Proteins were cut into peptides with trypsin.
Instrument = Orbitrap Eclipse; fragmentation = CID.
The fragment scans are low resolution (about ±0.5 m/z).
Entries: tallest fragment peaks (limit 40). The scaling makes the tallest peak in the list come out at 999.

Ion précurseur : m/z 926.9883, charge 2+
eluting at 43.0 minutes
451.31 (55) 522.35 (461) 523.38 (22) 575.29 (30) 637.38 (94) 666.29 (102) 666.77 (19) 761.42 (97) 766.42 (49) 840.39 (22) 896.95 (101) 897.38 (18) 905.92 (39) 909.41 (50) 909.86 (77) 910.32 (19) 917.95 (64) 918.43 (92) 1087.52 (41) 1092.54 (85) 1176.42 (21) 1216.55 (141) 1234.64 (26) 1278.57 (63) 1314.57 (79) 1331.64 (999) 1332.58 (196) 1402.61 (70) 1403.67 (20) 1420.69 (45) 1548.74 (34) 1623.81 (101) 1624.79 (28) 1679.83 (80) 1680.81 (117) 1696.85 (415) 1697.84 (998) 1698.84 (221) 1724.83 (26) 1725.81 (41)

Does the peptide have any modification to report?
Reportable modification: yes; a TMTpro tag on the N-terminus and a TMTpro tag on K10.

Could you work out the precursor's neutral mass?
Result 1851.962 Da; calc: (m/z − 1.00728) × 2.

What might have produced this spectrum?
(tmtpro)-NRGEYYEDAK(tmtpro)
Confidence: confident

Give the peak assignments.
451.31,y1
522.35,y2
523.38,y2 M+1
575.29,b2
637.38,y3
666.29,b8++
761.42,b4
766.42,y4
917.95,parent-H2O++
1087.52,b6
1092.54,y6
1216.55,b7
1278.57,y8
1314.57,b8-NH3
1331.64,b8
1332.58,b8 M+1
1402.61,b9
1403.67,b9 M+1

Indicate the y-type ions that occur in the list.
y1, y2, y3, y4, y6 and y8.

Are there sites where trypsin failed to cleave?
The sequence shows 1: after R2.

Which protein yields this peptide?
FAD-binding protein (KY5_6674, A0A291QJE3), residues 363 to 372.